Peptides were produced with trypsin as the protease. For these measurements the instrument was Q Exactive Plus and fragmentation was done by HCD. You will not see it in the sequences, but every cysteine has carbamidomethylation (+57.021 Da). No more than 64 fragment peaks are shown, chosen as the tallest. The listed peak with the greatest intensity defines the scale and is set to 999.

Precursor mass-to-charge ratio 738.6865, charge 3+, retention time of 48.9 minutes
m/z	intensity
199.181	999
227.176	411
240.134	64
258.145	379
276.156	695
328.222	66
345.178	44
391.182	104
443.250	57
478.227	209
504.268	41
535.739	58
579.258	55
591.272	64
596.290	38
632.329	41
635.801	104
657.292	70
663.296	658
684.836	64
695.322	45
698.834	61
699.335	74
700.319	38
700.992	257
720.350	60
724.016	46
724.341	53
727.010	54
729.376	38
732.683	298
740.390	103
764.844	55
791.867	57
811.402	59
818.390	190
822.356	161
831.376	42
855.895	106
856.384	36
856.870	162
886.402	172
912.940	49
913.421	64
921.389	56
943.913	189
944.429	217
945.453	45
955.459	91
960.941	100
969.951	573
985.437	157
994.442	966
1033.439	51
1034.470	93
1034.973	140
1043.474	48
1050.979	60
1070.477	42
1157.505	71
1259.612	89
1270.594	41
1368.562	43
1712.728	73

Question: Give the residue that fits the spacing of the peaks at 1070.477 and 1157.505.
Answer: The observed gap, 87.028, agrees with the residue mass of serine (S), 87.032.

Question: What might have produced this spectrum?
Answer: LITDKDEELSDHGEQIDEK
P(correct): 99%

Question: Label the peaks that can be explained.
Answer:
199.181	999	a2
227.176	411	b2
240.134	64	?
258.145	379	y2-H2O
276.156	695	y2
328.222	66	b3
345.178	44	TDK internal
391.182	104	y3
443.250	57	b4
478.227	209	y8²⁺
504.268	41	y4
535.739	58	y9²⁺
579.258	55	y10²⁺
591.272	64	?
596.290	38	?
632.329	41	y5
635.801	104	y11²⁺
657.292	70	?
663.296	658	y17³⁺
684.836	64	?
695.322	45	?
698.834	61	b12²⁺
699.335	74	b12²⁺ isotope
700.319	38	y12²⁺
700.992	257	y18³⁺
720.350	60	?
724.016	46	?
724.341	53	?
727.010	54	?
729.376	38	?
732.683	298	precursor-H2O³⁺
740.390	103	?
764.844	55	y13²⁺
791.867	57	b14²⁺
811.402	59	?
818.390	190	y7
822.356	161	y14²⁺
831.376	42	?
855.895	106	b15²⁺
856.384	36	?
856.870	162	?
886.402	172	y15²⁺
912.940	49	?
913.421	64	?
921.389	56	?
943.913	189	y16²⁺
944.429	217	?
945.453	45	?
955.459	91	y8
960.941	100	b17-H2O²⁺
969.951	573	b17²⁺
985.437	157	y17-H2O²⁺
994.442	966	y17²⁺
1033.439	51	?
1034.470	93	b18²⁺
1034.973	140	b18²⁺ isotope
1043.474	48	?
1050.979	60	y18²⁺
1070.477	42	y9
1157.505	71	y10
1259.612	89	b11
1270.594	41	y11
1368.562	43	?
1712.728	73	?